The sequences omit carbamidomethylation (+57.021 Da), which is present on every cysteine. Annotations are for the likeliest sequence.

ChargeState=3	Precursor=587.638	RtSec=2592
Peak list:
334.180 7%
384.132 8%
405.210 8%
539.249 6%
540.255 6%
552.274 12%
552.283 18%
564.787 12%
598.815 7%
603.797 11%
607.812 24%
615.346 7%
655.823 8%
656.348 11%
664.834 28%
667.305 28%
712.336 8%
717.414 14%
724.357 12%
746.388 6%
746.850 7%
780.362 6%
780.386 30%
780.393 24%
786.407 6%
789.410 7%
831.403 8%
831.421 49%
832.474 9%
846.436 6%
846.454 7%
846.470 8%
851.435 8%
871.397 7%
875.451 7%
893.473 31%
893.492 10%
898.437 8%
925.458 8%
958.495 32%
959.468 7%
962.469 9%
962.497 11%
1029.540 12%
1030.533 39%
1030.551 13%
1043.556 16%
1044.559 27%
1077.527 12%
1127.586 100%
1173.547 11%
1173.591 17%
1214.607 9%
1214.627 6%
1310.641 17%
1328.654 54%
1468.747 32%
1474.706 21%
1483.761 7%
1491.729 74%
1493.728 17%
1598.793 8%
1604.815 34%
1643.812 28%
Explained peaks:
y_3: 405.210
y_4: 552.274
y_10-18^2+: 598.815
y_10^2+: 607.812
y_11-18^2+: 655.823
y_11^2+: 664.834
y_5: 667.305
y_6: 780.386
y_14^2+: 831.421
y_7-18: 875.451
y_7: 893.473
y_8: 1030.533
y_9: 1127.586
y_10: 1214.607
y_11-18: 1310.641
y_11: 1328.654
y_12-17: 1474.706
y_12: 1491.729
y_13: 1604.815
y_14-18: 1643.812
Ranked matches:
#1 VGLYNSPHLIDFTER: 0.99
PTMs: none; Backbone bonds with an ion: 12 of 14; Observed mass: 1759.892 Da

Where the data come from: The sample was sourced from Chryseobacterium nematophagum. Sample details: material: culture supernatant (secreted proteins); time: overnight culture; extract: TCA precipitation. Protease used: trypsin. Mass spectrometer: timsTOF HT.